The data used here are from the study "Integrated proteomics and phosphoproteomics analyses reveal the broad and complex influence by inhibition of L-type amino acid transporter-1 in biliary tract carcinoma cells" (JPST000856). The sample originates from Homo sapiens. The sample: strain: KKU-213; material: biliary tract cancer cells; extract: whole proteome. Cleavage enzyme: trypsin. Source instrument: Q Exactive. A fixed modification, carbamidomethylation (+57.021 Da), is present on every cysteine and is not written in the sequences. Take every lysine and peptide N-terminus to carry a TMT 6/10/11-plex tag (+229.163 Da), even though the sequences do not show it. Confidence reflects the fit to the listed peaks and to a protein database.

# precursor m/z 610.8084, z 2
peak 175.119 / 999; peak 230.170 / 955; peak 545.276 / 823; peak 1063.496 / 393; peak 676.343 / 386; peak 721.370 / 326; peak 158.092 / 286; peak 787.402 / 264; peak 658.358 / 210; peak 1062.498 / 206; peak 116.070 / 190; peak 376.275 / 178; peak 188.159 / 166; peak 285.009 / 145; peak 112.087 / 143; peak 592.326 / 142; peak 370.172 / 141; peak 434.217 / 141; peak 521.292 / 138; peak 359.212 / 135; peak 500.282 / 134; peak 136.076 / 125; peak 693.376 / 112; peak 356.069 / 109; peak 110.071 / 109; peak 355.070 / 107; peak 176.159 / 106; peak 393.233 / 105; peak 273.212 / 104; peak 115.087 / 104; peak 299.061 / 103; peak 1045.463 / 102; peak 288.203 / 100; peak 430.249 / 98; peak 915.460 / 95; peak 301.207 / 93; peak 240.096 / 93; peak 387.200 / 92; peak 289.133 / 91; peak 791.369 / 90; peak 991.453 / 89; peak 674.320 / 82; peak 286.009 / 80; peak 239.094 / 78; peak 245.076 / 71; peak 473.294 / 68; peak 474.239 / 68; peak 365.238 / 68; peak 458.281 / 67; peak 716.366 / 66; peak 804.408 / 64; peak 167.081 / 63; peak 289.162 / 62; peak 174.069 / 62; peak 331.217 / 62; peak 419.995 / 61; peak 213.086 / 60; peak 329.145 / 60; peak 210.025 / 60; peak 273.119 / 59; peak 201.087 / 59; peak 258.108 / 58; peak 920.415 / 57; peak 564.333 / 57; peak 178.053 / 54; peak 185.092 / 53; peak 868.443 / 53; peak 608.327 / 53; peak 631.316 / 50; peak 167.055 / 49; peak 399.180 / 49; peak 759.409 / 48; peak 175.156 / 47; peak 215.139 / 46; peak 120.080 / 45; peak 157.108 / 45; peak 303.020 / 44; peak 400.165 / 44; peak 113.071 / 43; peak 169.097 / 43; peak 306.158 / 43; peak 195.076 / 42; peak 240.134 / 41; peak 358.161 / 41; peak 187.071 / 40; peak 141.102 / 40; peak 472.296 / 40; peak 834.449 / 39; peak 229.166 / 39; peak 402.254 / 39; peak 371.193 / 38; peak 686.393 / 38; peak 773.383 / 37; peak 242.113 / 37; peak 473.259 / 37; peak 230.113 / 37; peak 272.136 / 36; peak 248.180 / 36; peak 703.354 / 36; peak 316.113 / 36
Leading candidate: AEDIEQMR
Reliability: 0.99
Other possibilities: none found
Molecular formula: C47[13C]4H86N13[15N]O18S; Theoretical neutral mass: 1219.6070 Da; Error: -3.9 ppm; Bonds covered: 7 of 7; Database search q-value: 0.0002; Taxon: Homo sapiens; Order not shown by the fragments: none
Labelled peaks:
112.09 → R-NH3 immonium
157.11 → y1-H2O
158.09 → y1-NH3
175.12 → y1
230.17 → cleaved tag
273.21 → a1
289.13 → y2-NH3
301.21 → b1
306.16 → y2
358.16 → internal-EDI
371.19 → internal-IEQ
402.25 → a2
430.25 → b2
434.22 → y3
545.28 → b3
658.36 → b4
676.34 → y5
759.41 → a5
787.40 → b5
791.37 → y6
915.46 → b6
920.42 → y7